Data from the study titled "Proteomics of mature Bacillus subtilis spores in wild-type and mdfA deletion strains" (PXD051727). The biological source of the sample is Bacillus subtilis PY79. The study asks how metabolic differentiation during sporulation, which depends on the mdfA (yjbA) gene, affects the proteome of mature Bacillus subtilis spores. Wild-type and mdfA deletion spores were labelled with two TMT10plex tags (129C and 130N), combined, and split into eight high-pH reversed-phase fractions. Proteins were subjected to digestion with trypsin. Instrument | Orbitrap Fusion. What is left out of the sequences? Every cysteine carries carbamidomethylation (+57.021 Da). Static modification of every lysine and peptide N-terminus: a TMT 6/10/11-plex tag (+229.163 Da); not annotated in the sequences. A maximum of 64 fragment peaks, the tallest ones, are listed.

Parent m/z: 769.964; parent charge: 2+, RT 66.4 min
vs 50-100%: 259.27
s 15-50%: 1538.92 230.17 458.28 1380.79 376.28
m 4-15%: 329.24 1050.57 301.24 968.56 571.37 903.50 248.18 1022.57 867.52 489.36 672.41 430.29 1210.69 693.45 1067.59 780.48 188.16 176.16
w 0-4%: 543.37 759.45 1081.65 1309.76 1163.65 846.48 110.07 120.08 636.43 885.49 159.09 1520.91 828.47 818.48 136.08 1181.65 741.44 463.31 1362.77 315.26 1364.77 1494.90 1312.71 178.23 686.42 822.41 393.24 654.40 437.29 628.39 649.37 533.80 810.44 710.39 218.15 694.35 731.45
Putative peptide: VEITSSGFIK
Reliability: very high, 99%
Mods: only the fixed ones
Elemental formula: C65[13C]8H121N13[15N]2O20
Calculated mass: 1537.9121 Da
Matched intensity: 59%
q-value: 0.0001
Protein: Putative aminopeptidase YhfE (yhfE, O07603)
Protein positions: 171-180
Taxon: Bacillus subtilis
Neutral mass: 1537.913 Da
Order not shown by the fragments: none
Ion assignments: 376.28 y_1 +K; 489.36 y_2 +I; 636.43 y_3 +F; 693.45 y_4 +G; 780.48 y_5 +S; 867.52 y_6 +S; 968.56 y_7 +T; 1081.65 y_8 +I; 1210.69 y_9 +E; 329.24 b_1 +V; 458.28 b_2 +E; 571.37 b_3 +I; 672.41 b_4 +T; 759.45 b_5 +S; 846.48 b_6 +S; 903.50 b_7 +G; 1050.57 b_8 +F; 1163.65 b_9 +I; 654.40 b_4-H2O; 741.44 b_5-H2O; 828.47 b_6-H2O; 885.49 b_7-H2O; 301.24 a_1; 430.29 a_2; 543.37 a_3; 731.45 a_5; 818.48 a_6; 1022.57 a_8; 1538.92 prec; 120.08 imm F; 230.17 tag ion